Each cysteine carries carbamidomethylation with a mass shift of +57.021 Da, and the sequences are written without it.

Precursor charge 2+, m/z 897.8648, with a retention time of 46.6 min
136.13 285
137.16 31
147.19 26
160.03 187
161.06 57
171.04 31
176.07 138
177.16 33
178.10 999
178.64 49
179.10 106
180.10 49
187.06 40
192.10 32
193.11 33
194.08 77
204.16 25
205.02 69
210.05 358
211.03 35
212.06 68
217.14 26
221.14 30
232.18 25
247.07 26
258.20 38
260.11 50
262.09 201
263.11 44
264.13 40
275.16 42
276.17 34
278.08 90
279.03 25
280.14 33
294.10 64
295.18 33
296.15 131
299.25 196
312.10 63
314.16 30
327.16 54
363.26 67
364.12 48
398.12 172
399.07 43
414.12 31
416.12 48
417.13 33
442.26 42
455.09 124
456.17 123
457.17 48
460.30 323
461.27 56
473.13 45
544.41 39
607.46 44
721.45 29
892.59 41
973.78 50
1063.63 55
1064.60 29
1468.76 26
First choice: YYGGCMGNGNNFPSEK [0.99]
Calculated mass: 1793.7138 Da; Mass error: +0.7 ppm; Precursor neutral mass: 1793.715 Da; Termini: one end was not made by the enzyme
Marked peaks:
y1: 147.19
y3: 363.26
y4: 460.30
y5: 607.46
y6: 721.45
y8: 892.59
y10: 1063.63
y14: 1468.76
b2: 327.16
y2-H2O: 258.20
y4-H2O: 442.26
a2: 299.25
y4 isotope: 461.27
y10 isotope: 1064.60

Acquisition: Protease for the digest: trypsin. Fragmented by HCD. Fragment tolerance: 0.5 m/z.